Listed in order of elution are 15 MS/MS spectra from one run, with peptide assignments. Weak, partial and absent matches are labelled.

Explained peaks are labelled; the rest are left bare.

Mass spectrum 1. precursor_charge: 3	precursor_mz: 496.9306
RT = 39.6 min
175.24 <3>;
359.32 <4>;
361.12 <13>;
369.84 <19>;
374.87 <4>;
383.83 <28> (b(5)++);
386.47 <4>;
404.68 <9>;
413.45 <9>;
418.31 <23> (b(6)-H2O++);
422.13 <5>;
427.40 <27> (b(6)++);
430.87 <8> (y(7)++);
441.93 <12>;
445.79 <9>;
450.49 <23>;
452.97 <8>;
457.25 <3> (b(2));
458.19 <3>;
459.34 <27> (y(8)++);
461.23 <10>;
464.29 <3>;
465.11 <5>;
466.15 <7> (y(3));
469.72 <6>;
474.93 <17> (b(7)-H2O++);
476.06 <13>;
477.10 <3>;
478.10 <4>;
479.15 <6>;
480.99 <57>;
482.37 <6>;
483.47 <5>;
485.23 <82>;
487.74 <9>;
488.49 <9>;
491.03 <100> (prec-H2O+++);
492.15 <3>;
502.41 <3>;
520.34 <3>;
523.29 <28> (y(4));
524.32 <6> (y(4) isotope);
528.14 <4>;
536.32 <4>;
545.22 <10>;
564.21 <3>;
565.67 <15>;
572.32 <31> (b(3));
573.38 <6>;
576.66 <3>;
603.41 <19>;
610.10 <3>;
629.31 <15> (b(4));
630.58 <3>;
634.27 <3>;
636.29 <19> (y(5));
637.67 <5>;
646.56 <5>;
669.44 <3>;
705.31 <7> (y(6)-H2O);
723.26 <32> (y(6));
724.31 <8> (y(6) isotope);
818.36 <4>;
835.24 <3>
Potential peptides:
  (+229.16)-NLN(+0.98)GHSIGQYR 95%
PTMs: a TMT 6/10/11-plex tag on the N-terminus and deamidation on N3; Organism: Homo sapiens; Measured neutral mass: 1487.770 Da

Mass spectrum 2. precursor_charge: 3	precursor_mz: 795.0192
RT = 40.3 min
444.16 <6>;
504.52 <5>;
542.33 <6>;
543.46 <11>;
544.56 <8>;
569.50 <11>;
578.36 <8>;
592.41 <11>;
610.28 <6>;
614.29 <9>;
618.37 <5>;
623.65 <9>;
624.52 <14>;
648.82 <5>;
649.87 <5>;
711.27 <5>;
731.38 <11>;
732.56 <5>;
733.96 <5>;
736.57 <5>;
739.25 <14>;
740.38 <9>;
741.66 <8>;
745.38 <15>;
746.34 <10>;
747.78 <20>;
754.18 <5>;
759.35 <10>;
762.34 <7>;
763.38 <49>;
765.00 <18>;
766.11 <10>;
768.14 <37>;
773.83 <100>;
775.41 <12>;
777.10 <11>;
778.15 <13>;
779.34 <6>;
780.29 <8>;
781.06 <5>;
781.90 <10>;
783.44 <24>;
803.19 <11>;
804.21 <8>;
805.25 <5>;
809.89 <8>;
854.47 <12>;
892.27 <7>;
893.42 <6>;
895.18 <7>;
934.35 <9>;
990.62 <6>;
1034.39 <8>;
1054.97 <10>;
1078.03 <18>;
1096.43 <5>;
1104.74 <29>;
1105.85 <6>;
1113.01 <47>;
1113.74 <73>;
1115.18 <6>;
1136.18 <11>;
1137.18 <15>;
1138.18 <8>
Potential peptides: none found
Measured neutral mass: 2382.036 Da

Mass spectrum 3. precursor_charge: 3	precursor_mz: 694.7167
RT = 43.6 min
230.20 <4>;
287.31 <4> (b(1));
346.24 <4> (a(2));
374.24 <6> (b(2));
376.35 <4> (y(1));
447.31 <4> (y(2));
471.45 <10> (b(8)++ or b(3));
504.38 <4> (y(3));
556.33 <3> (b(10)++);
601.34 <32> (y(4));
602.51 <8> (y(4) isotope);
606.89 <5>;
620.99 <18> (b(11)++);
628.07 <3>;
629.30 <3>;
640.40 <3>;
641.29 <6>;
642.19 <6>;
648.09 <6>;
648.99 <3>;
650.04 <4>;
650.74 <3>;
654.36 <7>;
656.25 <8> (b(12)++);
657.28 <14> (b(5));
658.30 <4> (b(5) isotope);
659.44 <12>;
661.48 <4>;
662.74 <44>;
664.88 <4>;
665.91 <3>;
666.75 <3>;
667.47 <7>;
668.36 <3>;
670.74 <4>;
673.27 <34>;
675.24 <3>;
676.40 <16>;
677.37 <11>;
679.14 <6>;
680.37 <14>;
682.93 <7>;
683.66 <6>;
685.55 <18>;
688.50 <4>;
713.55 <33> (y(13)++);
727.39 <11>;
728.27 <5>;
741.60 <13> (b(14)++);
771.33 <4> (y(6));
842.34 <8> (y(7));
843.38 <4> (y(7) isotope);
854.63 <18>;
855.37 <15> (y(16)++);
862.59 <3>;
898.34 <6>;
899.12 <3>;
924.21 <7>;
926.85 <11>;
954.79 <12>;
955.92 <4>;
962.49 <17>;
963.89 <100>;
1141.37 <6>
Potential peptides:
  (+229.16)-GSPGEAGRP(+15.99)GEAGLPGAK(+229.16) 70%
Measured neutral mass: 2081.128 Da

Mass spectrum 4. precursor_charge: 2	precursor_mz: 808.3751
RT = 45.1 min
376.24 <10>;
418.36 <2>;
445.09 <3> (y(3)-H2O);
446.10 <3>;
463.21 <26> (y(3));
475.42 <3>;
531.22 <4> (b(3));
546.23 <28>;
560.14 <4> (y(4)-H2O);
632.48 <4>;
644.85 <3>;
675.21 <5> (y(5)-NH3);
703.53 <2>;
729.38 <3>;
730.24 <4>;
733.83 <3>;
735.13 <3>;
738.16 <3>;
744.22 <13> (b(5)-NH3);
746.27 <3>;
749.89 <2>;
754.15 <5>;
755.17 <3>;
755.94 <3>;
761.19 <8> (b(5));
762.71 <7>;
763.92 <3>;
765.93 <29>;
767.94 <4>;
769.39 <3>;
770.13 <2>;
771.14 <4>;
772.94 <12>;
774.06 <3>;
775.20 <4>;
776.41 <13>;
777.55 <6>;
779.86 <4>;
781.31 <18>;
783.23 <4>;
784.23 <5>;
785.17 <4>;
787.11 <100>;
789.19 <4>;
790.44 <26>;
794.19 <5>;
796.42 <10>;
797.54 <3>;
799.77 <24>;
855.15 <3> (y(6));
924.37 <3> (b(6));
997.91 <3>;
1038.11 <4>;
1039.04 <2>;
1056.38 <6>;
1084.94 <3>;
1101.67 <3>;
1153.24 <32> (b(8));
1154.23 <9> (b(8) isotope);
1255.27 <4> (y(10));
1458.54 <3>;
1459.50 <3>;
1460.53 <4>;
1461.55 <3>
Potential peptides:
  (+229.16)-MGITEYNN(+0.98)QC(+57.02)R 95%
PTMs: a TMT 6/10/11-plex tag on the N-terminus, deamidation on N8 and carbamidomethylation on C10; Organism: Homo sapiens; Measured neutral mass: 1614.736 Da

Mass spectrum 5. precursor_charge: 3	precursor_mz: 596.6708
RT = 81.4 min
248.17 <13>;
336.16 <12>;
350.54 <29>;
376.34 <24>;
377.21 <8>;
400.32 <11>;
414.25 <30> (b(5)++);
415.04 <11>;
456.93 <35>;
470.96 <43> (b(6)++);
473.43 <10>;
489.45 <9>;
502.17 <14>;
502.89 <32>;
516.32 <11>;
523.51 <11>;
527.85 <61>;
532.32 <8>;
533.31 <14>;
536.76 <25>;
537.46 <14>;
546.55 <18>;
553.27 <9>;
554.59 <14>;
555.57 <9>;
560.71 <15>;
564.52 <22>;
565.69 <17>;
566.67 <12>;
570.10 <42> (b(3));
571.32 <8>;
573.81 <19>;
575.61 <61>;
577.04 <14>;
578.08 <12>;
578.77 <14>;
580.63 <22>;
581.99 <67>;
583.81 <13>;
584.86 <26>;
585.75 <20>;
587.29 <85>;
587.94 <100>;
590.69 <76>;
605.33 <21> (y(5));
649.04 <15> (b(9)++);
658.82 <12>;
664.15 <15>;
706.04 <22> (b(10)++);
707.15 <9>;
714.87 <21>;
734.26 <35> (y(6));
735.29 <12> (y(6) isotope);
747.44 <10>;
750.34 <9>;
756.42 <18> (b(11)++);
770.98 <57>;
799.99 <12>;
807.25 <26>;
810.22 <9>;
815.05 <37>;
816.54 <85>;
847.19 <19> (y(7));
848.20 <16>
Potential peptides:
  (+229.16)-RALEQLLENNTTR with an M+1 precursor 99%
PTMs: a TMT 6/10/11-plex tag on the N-terminus; Organism: Homo sapiens; Measured neutral mass: 1786.991 Da (M+1 peak)

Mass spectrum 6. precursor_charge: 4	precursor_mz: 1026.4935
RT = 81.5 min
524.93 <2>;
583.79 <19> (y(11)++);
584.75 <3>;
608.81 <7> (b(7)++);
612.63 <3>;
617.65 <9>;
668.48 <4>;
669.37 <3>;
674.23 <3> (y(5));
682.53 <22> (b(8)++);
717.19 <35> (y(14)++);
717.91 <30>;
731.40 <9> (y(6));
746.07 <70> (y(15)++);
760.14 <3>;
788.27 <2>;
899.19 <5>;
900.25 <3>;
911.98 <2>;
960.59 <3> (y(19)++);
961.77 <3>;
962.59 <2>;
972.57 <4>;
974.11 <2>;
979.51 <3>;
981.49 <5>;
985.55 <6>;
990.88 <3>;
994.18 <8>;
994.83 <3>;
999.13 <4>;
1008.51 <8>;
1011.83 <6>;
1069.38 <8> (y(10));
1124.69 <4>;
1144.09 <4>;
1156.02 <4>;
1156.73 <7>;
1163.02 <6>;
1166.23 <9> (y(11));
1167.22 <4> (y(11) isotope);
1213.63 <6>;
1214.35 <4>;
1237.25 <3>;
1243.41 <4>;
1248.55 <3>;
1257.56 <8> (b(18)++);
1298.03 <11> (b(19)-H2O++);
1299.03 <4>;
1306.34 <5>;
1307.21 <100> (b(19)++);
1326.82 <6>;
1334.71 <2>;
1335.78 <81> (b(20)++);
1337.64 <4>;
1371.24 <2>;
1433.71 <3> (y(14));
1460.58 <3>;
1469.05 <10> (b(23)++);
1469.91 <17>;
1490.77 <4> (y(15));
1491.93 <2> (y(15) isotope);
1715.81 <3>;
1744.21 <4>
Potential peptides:
  (+229.16)-DEGK(+229.16)C(+57.02)PAFPNSC(+57.02)TC(+57.02)TQDSVGPP(+15.99)GPP(+15.99)GPAGGP(+15.99)GAK(+229.16) 65%
  (+229.16)-DEGK(+229.16)C(+57.02)PAFPNSC(+57.02)TC(+57.02)TQDSVGPP(+15.99)GPPGP(+15.99)AGGP(+15.99)GAK(+229.16) 5%
The fragments leave the site open.
Measured neutral mass: 4101.945 Da

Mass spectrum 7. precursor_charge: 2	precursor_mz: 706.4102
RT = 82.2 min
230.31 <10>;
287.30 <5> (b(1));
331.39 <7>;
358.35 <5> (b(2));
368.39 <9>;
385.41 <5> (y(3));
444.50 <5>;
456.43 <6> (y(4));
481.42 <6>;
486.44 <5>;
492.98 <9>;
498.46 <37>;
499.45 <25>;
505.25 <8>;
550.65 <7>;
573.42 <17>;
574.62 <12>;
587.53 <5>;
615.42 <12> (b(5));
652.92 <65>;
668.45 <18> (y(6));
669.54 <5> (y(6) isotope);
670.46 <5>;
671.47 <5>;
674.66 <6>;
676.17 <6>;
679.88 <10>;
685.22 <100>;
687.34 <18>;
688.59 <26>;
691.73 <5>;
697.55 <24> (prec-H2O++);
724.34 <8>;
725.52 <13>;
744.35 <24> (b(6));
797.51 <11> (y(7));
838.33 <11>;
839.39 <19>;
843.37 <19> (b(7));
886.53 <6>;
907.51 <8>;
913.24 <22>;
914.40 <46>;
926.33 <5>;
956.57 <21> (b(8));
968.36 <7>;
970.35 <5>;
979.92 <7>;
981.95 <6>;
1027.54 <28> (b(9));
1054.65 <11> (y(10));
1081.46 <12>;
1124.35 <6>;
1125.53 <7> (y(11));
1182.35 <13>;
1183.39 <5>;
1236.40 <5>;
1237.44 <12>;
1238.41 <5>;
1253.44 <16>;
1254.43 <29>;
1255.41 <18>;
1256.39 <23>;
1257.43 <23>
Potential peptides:
  (+229.16)-GAGAEEVLAPLR 99%
PTMs: a TMT 6/10/11-plex tag on the N-terminus; Organism: Homo sapiens; Measured neutral mass: 1410.806 Da

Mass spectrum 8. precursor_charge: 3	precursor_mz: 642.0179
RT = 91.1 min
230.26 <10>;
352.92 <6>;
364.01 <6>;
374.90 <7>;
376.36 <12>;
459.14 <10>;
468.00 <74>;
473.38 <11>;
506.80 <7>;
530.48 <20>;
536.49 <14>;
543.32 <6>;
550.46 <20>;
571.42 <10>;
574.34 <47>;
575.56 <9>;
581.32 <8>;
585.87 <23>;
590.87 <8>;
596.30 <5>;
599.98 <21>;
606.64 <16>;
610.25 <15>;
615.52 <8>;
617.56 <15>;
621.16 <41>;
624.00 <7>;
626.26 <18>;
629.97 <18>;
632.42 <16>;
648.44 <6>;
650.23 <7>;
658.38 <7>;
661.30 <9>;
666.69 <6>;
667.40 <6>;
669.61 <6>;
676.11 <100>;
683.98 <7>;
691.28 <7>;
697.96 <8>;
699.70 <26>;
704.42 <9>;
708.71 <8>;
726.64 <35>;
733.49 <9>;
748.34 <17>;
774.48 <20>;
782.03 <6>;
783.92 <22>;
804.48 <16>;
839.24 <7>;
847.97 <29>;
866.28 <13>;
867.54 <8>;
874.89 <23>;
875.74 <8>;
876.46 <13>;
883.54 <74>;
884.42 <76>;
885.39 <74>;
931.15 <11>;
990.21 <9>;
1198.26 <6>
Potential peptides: no peptide assigned
Measured neutral mass: 1923.032 Da

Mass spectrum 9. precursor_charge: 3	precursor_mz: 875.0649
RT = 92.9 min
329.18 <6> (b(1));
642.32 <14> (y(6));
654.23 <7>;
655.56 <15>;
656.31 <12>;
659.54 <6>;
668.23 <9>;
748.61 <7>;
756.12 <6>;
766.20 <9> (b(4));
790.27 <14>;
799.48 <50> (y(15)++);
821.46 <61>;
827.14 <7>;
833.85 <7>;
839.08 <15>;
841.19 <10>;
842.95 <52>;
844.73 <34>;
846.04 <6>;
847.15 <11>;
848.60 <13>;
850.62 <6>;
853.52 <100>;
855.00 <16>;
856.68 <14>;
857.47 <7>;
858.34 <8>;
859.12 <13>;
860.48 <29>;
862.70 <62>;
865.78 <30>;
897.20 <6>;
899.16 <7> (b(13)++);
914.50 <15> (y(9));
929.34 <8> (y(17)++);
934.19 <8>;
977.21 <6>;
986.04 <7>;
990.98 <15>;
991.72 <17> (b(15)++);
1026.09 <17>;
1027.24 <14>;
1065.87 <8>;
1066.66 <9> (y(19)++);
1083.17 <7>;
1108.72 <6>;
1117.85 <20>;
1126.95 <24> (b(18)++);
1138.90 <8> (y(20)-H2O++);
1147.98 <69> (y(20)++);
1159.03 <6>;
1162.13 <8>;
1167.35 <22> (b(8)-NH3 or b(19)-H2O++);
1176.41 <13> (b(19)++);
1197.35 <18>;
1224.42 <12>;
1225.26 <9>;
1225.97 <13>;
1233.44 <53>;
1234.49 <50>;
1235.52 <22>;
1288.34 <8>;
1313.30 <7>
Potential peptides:
  (+229.16)-VYC(+57.02)NMETGETC(+57.02)ISANPSSVPR and a sodium ion in place of a proton (+21.982 Da), position not fixed by the fragments 90%
Organism: Homo sapiens; Measured neutral mass: 2622.173 Da

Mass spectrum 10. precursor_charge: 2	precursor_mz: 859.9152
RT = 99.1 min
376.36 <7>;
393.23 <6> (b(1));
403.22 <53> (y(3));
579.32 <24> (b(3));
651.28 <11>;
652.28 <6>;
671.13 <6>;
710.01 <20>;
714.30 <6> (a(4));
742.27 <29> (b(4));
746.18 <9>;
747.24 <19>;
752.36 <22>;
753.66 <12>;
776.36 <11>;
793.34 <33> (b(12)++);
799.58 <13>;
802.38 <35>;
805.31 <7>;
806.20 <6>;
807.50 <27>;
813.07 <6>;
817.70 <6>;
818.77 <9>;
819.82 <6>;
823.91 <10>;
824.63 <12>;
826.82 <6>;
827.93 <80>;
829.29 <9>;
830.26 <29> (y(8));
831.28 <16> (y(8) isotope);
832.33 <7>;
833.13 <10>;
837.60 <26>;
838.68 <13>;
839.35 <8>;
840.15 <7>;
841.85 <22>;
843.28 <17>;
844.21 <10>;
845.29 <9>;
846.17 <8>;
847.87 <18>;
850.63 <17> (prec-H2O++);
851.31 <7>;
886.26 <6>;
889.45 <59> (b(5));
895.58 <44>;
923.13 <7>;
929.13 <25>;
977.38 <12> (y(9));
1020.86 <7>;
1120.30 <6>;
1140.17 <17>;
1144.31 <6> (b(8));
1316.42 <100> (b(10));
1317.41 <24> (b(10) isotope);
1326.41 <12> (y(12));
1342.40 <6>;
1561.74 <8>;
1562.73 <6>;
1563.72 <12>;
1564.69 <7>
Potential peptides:
  (+229.16)-YGEYFPGTGDLRD 99%
PTMs: a TMT 6/10/11-plex tag on the N-terminus; Measured neutral mass: 1717.816 Da

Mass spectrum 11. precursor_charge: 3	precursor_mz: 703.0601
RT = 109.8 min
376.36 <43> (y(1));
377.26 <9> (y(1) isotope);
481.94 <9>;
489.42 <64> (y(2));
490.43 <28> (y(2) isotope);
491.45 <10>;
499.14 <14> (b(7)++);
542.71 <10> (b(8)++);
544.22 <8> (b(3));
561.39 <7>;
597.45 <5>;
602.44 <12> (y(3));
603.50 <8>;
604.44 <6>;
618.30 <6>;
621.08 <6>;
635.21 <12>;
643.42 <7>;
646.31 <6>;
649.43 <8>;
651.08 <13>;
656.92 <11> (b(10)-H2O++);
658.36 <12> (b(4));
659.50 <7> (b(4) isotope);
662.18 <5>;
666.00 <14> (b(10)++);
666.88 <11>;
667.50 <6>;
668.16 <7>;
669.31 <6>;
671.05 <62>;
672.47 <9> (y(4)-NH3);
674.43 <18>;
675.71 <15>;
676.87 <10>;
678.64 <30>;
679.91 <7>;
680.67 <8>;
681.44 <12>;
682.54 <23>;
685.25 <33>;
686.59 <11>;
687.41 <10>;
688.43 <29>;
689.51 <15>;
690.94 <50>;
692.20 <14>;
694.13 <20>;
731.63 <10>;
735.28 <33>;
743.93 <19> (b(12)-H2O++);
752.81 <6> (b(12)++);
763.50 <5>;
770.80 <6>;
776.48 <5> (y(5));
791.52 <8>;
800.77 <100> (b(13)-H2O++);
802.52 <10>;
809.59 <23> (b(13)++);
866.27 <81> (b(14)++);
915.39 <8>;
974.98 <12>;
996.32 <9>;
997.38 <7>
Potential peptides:
  (+229.16)-LSNNPQLSC(+57.02)SSSLIK(+229.16) with an M+1 precursor 99%
PTMs: a TMT 6/10/11-plex tag on the N-terminus, carbamidomethylation on C9 and a TMT 6/10/11-plex tag on K15; Organism: Homo sapiens; Measured neutral mass: 2106.158 Da (M+1 peak)

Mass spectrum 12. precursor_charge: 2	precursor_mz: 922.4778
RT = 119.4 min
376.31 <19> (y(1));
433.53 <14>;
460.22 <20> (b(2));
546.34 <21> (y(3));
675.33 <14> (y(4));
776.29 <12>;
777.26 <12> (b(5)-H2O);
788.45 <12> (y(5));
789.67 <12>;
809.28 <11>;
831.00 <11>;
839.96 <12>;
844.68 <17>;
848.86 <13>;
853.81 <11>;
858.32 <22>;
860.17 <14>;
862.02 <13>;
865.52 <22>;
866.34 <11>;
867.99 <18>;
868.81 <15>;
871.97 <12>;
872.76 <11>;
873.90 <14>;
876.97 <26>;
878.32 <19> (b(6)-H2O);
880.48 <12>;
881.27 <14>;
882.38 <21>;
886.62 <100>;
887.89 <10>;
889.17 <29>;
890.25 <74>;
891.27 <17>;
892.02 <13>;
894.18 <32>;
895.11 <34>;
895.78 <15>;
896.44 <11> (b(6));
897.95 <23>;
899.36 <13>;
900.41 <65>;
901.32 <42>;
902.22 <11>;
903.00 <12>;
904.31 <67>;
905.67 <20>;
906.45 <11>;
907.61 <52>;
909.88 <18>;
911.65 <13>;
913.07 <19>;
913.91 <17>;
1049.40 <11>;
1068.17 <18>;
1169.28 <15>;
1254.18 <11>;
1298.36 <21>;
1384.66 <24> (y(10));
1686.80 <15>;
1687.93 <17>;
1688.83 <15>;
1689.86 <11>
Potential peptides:
  (+229.16)-N(+0.98)DSFTTC(+57.02)IELGK(+229.16) 85%
PTMs: a TMT 6/10/11-plex tag on the N-terminus, deamidation on N1, carbamidomethylation on C7 and a TMT 6/10/11-plex tag on K12; Organism: Homo sapiens; Measured neutral mass: 1842.941 Da

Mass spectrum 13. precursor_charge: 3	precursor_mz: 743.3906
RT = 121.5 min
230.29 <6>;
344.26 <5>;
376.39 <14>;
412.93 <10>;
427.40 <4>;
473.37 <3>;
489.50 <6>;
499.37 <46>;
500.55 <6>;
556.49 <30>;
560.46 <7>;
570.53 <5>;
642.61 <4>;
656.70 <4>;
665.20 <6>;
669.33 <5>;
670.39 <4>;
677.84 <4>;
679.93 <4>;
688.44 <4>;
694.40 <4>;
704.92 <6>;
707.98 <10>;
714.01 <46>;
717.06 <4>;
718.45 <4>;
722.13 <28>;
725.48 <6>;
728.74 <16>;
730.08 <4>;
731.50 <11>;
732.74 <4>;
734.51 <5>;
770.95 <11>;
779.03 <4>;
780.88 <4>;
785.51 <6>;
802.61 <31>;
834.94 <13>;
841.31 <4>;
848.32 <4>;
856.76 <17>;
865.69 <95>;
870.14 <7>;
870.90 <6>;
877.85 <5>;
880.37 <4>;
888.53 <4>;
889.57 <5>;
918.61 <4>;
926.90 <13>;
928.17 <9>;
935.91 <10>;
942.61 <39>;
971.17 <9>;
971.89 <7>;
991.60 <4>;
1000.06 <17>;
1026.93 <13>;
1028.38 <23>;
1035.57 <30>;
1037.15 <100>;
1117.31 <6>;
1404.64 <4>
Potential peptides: not identified
Measured neutral mass: 2227.150 Da

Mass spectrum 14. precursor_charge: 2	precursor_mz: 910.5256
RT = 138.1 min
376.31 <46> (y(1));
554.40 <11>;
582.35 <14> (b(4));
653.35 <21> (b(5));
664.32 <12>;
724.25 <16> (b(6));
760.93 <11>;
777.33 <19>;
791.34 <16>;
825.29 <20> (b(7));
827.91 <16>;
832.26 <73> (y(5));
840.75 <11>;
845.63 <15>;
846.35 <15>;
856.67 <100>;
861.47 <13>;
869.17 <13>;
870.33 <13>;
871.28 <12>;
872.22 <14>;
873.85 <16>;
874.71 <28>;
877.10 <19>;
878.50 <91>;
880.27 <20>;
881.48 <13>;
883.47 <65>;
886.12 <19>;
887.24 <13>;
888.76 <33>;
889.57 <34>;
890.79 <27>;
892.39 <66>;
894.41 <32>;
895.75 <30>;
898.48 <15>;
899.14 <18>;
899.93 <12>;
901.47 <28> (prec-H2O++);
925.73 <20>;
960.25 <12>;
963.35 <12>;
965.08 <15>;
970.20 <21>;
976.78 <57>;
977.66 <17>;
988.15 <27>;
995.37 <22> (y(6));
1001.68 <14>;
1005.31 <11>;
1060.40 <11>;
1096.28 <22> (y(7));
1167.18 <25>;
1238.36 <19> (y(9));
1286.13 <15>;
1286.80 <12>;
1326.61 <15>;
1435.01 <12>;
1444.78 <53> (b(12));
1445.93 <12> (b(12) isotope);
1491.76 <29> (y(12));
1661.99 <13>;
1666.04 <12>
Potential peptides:
  (+229.16)-VGPVAATYPMLN(+0.98)K(+229.16) 98%
PTMs: a TMT 6/10/11-plex tag on the N-terminus, deamidation on N12 and a TMT 6/10/11-plex tag on K13; Organism: Homo sapiens; Measured neutral mass: 1819.037 Da

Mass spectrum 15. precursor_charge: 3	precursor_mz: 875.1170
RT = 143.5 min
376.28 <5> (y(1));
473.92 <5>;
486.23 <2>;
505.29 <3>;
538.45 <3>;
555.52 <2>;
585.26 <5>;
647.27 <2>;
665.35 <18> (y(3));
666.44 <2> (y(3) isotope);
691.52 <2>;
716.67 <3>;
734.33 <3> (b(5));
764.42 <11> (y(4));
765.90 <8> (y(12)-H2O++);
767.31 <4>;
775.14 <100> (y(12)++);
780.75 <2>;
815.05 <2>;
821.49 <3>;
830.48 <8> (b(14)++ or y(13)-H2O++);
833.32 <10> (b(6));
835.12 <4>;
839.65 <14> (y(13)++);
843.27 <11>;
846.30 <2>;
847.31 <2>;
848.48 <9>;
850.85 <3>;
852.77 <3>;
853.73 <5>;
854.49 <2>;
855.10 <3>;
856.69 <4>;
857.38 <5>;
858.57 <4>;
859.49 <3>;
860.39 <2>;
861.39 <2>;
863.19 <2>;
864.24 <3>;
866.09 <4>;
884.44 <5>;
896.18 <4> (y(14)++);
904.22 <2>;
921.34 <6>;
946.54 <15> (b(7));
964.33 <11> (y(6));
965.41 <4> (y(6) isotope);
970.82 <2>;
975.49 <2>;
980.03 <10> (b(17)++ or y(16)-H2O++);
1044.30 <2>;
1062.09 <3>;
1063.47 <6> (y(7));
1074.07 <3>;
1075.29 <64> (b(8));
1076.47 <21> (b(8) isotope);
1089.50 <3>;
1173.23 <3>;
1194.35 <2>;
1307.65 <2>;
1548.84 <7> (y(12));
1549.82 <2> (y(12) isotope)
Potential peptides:
  (+229.16)-MTANSVLEPGN(+0.98)SEVSLVC(+57.02)EK(+229.16) 90%
PTMs: a TMT 6/10/11-plex tag on the N-terminus, deamidation on N11, carbamidomethylation on C18 and a TMT 6/10/11-plex tag on K20; Organism: Homo sapiens; Measured neutral mass: 2622.329 Da

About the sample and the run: Organism: Homo sapiens. Experimental condition: run type: fraction series; material: hiPSC-derived pancreatic endocrine cells and adult pancreatic islets (mixed in TMT pool); extract: basic pH reversed-phase peptide fraction. Peptides were produced with trypsin as the protease. These are CID spectra acquired on Orbitrap Fusion. The fragment scans are low resolution (about ±0.5 m/z).